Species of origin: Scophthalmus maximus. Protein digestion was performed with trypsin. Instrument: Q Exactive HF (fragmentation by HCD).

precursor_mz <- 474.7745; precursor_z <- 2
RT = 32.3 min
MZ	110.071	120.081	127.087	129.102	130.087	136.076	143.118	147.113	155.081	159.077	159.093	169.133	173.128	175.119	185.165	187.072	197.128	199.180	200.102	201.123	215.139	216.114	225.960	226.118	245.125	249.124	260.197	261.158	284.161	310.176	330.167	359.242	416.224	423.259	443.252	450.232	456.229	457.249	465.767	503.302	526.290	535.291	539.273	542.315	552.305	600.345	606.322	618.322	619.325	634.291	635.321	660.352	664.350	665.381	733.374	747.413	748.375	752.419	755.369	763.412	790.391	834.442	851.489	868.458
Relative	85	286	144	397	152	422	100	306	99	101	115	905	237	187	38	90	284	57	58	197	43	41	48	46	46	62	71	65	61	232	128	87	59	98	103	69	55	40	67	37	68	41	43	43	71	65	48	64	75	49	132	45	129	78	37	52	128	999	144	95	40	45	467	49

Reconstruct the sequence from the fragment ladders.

Precursor at m/z 474.7745 and 2+, hence neutral mass 947.534 Da.

y ions read from the C-terminal end; the starting point is water plus a proton (19.018):
y1 147.113: +128.095 = K
y2 310.176: +163.063 = Y
y3 423.259: +113.083 = L/I
y4 552.305: +129.046 = E
y5 665.381: +113.076 = L/I
y6 752.419: +87.038 = S
y7 851.489: +99.070 = V
MH+ minus the last y ion: 97.05 = P

The b series is read from the N-terminus and starts from a proton (1.007):
b2 197.128: +196.121 = a gap that fits P + V (order open)
b3 284.161: +87.033 = S
b5 526.290: +242.129 = a gap that fits E + L/I, or K + N (order open)
Going from the last b ion to the whole peptide (MH+ minus water): 404.24 = an unread stretch

The sequence assigned to this spectrum is PVSLELYK, and its computed mass is 947.533 Da. The mass differences alone cannot distinguish L from I.

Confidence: 0.99
Marked peaks:
147.113	y1
310.176	y2
423.259	y3
552.305	y4
665.381	y5
752.419	y6
851.489	y7
197.128	b2
284.161	b3
526.290	b5
129.102	y1-18
130.087	y1-17
169.133	a2
465.767	p-18^2+
173.128	int. SL-28
201.123	int. SL
330.167	int. SLE
443.252	int. SLEL
136.076	imm Y